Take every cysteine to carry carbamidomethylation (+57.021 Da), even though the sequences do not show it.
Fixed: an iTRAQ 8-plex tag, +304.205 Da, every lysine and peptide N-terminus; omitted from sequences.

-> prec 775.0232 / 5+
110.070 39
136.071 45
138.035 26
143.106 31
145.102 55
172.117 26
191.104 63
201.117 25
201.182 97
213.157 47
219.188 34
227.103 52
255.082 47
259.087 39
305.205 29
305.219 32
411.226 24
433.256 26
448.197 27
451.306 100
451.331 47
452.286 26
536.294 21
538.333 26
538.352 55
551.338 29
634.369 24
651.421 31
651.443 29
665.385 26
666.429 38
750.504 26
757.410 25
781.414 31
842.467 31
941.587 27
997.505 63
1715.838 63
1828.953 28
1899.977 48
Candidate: FVDN[Deamidated]TDPAGIDHQIAQLGPELASTLVIVISK
How sure: low, 55%
Alternative assignments: something else [low, 45%]
Observed mass: 3870.080 Da
Fragment ions: tag ion (305.22) | b1 (452.29) | y2 (538.35) | y3 (651.44) | y4 (750.50) | b4 (781.41) | b13 (1715.84) | b15 (1899.98)

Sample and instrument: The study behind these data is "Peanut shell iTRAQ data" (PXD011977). Taxon: Arachis hypogaea. Recorded for this sample: run type: fraction series; material: shell; extract: high-pH reversed-phase peptide fraction; itraq channels: mixed treatment conditions. The digesting enzyme was trypsin. Instrument used: TripleTOF 5600.